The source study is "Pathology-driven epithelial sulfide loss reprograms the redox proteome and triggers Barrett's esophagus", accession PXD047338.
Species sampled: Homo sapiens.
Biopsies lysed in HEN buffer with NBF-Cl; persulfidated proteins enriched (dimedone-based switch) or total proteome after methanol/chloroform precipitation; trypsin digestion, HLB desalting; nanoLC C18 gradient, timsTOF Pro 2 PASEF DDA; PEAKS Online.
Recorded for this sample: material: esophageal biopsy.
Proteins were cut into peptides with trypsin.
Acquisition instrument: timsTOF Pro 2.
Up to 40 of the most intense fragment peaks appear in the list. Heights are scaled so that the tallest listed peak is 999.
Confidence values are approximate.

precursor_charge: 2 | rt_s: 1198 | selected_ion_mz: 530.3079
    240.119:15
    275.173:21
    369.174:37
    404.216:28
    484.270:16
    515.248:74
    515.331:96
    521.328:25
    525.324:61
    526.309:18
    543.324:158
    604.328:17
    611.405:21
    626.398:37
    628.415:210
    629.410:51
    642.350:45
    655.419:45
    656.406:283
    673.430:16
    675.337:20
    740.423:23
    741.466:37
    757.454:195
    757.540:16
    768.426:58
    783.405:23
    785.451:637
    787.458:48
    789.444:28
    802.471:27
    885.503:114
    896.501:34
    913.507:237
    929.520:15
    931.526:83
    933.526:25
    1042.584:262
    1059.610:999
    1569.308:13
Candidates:
1) RVLSSIEQK [0.50]
2) RVISSIEQK [0.50]
Neutral mass: 1058.601 Da
Fragment annotation under the best match: 275.173: y2, 404.216: y3, 604.328: y5, 543.324: b5, 656.406: b6, 785.451: b7, 913.507: b8, 885.503: y8-18, 768.426: b7-17, 515.331: a5, 628.415: a6, 757.454: a7, 1059.610: precursor